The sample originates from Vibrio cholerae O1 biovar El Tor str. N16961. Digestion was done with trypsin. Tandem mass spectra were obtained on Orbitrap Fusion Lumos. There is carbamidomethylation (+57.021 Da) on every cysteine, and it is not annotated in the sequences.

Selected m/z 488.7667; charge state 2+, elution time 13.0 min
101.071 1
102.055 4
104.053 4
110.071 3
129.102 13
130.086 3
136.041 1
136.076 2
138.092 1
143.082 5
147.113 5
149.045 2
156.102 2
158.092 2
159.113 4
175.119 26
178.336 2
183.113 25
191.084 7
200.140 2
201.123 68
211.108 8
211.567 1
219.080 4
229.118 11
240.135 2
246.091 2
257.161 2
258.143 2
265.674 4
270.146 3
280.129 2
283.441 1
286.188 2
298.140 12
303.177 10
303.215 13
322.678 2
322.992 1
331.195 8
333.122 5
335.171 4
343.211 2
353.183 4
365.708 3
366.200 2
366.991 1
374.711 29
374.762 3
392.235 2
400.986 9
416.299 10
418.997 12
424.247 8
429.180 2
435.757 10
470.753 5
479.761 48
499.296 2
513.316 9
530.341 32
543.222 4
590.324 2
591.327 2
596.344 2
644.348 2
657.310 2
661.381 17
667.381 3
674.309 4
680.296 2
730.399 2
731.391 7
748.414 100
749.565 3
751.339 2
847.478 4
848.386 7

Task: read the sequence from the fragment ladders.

With a charge of 2+, the precursor at m/z 488.7667 amounts to 975.519 Da as a neutral molecule.

y-ion series, C-terminus onward, starting at 19.018 (water plus a proton):
y1 175.119: +156.101 = R
y2 303.215: +128.096 = K
y3 416.299: +113.084 = L/I
y4 530.341: +114.042 = N
y5 661.381: +131.040 = M
y6 748.414: +87.033 = S
y7 847.478: +99.064 = V
Gap from the last y ion to MH+: 129.05 = E

The assignment is EVSMNIKR, and calculation gives its mass as 975.517 Da. Telling L from I takes more than these masses.

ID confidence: 0.99
Assignments: [(175.119, "y1 +R"), (303.215, "y2 +K"), (416.299, "y3 +I"), (530.341, "y4 +N"), (265.674, "y4²⁺"), (661.381, "y5 +M"), (331.195, "y5²⁺"), (748.414, "y6 +S"), (374.711, "y6²⁺"), (847.478, "y7 +V"), (424.247, "y7²⁺"), (229.118, "b2 +EV"), (158.092, "y1-NH3"), (286.188, "y2-NH3"), (513.316, "y4-NH3"), (257.161, "y4-NH3²⁺"), (322.678, "y5-NH3²⁺"), (730.399, "y6-H2O"), (731.391, "y6-NH3"), (365.708, "y6-H2O²⁺"), (366.200, "y6-NH3²⁺"), (211.108, "b2-H2O"), (298.140, "b3-H2O"), (429.180, "b4-H2O"), (543.222, "b5-H2O"), (102.055, "a1"), (201.123, "a2"), (479.761, "parent-H2O²⁺"), (191.084, "int(SM-CO)"), (219.080, "int(SM)"), (246.091, "int(MN)"), (333.122, "int(SMN)"), (104.053, "imm M")]